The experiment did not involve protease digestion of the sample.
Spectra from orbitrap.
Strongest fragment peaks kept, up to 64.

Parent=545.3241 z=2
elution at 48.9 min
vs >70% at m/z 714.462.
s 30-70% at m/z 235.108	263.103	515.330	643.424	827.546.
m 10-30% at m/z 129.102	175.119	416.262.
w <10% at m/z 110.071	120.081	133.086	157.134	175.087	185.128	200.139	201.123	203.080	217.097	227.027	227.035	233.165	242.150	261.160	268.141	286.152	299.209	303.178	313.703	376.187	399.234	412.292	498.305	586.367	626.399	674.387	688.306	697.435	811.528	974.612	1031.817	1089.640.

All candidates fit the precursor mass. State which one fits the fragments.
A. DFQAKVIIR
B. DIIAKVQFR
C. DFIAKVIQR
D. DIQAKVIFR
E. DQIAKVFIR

(C)
Matched b and y ion counts: 4 for A, 2 for B, 11 for C, 2 for D and 2 for E.

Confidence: secure, 99%
Annotated peaks:
immonium F	120.081
int IA-CO	157.134
y1	175.119
int IA	185.128
int AK	200.139
int FI-CO	233.165
a2	235.108
int IQ	242.150
int FI	261.160
b2	263.103
y2-NH3	286.152
int AKV	299.209
y2	303.178
y5-NH3(2+)	313.703
b3	376.187
y3-NH3	399.234
int IAKV	412.292
y3	416.262
y4-NH3	498.305
y4	515.330
y5-NH3	626.399
y5	643.424
b6	674.387
y6-NH3	697.435
y6	714.462
y7	827.546
y8	974.612
parent	1089.640